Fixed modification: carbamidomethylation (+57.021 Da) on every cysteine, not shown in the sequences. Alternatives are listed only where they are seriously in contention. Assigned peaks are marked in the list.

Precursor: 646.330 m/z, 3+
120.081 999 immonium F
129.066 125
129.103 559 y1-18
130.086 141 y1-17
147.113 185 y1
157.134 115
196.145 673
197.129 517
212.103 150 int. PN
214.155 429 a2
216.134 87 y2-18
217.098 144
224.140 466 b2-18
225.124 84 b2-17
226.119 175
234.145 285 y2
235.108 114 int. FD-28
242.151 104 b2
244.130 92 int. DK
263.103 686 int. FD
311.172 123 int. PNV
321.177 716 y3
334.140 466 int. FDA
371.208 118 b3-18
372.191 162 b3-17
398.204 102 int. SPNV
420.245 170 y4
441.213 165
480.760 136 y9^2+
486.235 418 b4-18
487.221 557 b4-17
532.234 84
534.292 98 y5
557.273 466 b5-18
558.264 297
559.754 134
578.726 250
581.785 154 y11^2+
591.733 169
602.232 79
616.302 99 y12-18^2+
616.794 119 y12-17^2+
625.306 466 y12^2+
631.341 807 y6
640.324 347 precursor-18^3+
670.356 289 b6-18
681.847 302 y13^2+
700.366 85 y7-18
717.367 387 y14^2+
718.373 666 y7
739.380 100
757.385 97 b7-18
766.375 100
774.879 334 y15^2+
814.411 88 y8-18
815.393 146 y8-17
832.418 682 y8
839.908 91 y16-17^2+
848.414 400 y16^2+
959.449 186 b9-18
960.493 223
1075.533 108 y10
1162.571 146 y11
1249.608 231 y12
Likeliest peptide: QLFDALSSDKNSPNVSSK - 0.90
Modified residues: none; Monoisotopic mass: 1935.9538 Da; Matched intensity: 81%; Protein: MTOR-associated protein MEAK7 (MEAK7, Q6P9B6); Position in protein: 26-43; Species: Homo sapiens; Stretches of unproven order: Q1-L2

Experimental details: Organism(s): Homo sapiens. Fragmentation = HCD.